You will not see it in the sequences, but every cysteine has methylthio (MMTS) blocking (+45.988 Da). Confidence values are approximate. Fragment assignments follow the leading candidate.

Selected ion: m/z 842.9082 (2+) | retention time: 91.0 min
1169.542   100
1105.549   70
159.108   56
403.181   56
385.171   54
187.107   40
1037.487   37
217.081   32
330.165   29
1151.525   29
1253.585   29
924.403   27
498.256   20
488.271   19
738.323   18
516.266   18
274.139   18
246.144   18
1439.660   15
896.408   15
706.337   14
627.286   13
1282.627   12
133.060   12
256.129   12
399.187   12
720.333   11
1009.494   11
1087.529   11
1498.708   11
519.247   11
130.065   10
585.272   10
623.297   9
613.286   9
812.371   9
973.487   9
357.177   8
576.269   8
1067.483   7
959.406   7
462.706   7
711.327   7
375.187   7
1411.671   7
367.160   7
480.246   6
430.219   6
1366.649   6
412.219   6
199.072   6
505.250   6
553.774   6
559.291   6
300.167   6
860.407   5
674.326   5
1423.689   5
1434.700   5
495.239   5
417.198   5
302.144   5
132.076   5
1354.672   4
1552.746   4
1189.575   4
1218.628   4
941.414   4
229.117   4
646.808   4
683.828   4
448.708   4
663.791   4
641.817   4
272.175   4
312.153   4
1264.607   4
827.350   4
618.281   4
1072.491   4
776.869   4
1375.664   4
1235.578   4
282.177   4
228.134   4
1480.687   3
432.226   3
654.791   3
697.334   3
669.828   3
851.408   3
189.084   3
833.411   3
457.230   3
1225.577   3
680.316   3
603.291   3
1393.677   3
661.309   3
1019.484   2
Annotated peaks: y1 +N = 133.060; y2 +L = 246.144; y3 +W = 432.226; y6 +HQD = 812.371; y7 +M[Oxidation] = 959.406; y8 +I = 1072.491; y9 +P = 1169.542; y9++ = 585.272; y10 +L = 1282.627; y10++ = 641.817; y11 +E = 1411.671; y11++ = 706.337; y12 +S = 1498.708; b2 +SV = 187.107; b3 +S = 274.139; b4 +E = 403.181; b5 +L = 516.266; b11 = 1253.585; b11++ = 627.286; b12 +W = 1439.660; b12++ = 720.333; b13 +L = 1552.746; b13++ = 776.869; y2-H2O = 228.134; y2-NH3 = 229.117; y9-CH4SO = 1105.549; y9-H2O = 1151.525; y9-H2O++ = 576.269; y10-CH4SO = 1218.628; y10-H2O = 1264.607; y11-H2O = 1393.677; y11-H2O++ = 697.334; y12-CH4SO = 1434.700; y12-H2O = 1480.687; b3-H2O = 256.129; b4-H2O = 385.171; b5-H2O = 498.256; b11-H2O = 1235.578; b11-H2O++ = 618.281; b12-CH4SO = 1375.664; b12-H2O++ = 711.327; a4 = 375.187; a5 = 488.271; internal SE-H2O = 199.072; internal SE = 217.081; internal SEL-H2O = 312.153; internal SEL = 330.165; internal PIM[Oxidation]H = 495.239; internal PIM[Oxidation]HQ = 623.297; internal PIM[Oxidation]HQD = 738.323
Sequence: SVSELPIM[Oxidation]HQDWLN, probability 90%
Mods: oxidation on M8
Monoisotopic mass: 1683.7927 Da
Bonds covered: 10 of 13
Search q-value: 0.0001
Measured neutral mass: 1683.802 Da
Specificity: one end was not made by the enzyme

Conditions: Protease used: trypsin. Acquired on LTQ Orbitrap Elite.